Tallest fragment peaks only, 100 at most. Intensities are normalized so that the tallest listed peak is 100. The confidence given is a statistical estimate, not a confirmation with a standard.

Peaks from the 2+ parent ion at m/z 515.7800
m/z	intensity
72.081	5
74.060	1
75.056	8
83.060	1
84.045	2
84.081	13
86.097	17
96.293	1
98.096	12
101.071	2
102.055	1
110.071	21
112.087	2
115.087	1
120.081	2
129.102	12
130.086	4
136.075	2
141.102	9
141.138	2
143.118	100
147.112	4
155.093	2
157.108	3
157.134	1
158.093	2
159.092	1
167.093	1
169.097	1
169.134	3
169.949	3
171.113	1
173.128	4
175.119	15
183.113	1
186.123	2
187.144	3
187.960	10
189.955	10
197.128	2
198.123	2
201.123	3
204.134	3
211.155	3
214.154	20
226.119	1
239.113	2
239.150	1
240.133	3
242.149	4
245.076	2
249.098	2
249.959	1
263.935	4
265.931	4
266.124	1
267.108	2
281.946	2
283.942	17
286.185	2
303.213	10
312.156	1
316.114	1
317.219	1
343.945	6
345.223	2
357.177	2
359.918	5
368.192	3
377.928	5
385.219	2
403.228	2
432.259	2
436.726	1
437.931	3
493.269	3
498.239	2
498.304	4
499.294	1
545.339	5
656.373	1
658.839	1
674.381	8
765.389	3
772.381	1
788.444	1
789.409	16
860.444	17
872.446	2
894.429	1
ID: (+57.02)-IADELEKR, 0.85
PTMs: carbamidomethylation on the N-terminus
Elemental formula: C43H75N13O16
Error: -0.0 ppm
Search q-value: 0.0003
Protein: Transcriptional repressor MprA (mprA, P0ACS1)
Measured neutral mass: 1029.545 Da
Stretches of unproven order: none
Explained peaks:
84.045  imm(E-18)
84.081  imm(K-17)
86.097  imm(L/I)
102.055  imm(E)
112.087  imm(R-17)
143.118  a1
157.108  y1-18
158.093  y1-17
171.113  b1
175.119  y1
214.154  a2
242.149  b2
245.076  int DE
286.185  y2-17
303.213  y2
316.114  int ADE
357.177  b3
432.259  y3
545.339  y4
656.373  y5-18
674.381  y5
772.381  y6-17
789.409  y6
860.444  y7

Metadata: Taxon: Escherichia coli. Protease used: trypsin. Fragmentation was carried out by HCD, with Q Exactive as the instrument.